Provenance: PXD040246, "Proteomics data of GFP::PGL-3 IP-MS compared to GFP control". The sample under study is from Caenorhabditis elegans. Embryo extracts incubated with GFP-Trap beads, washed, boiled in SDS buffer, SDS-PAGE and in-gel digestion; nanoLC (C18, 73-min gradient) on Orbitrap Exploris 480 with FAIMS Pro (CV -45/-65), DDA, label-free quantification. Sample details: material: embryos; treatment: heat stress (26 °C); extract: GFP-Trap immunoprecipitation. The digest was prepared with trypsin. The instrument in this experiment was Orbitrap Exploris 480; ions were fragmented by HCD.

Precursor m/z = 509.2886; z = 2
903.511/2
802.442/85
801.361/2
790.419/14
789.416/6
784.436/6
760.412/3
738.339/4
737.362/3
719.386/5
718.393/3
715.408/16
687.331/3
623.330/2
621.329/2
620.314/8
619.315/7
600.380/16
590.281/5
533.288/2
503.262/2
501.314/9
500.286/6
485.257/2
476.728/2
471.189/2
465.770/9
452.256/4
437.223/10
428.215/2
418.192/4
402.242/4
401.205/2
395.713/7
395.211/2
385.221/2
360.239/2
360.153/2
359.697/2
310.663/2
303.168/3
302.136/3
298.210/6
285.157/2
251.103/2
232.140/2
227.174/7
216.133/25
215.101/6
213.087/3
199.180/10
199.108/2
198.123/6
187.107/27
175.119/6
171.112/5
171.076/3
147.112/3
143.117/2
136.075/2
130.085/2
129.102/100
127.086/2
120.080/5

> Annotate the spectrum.
175.119 y1 +R | 402.242 y3 +NI | 501.314 y4 +V | 600.380 y5 +V | 715.408 y6 +D | 802.442 y7 +S | 465.770 y8 2+ +K | 216.133 b2 +SK | 303.168 b3 +S | 418.192 b4 +D | 385.221 y3-NH3 | 784.436 y7-H2O | 198.123 b2-H2O | 199.108 b2-NH3 | 285.157 b3-H2O | 500.286 prec-H2O 2+ | 187.107 int(DV-CO) | 215.101 int(DV) | 302.136 int(SDV) | 401.205 int(SDVV) | 428.215 int(DVVN)

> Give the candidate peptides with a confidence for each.
SKSDVVNIR
Reliability: high

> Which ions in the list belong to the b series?
b2, b3 and b4.

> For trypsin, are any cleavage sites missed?
1 missed, following K2.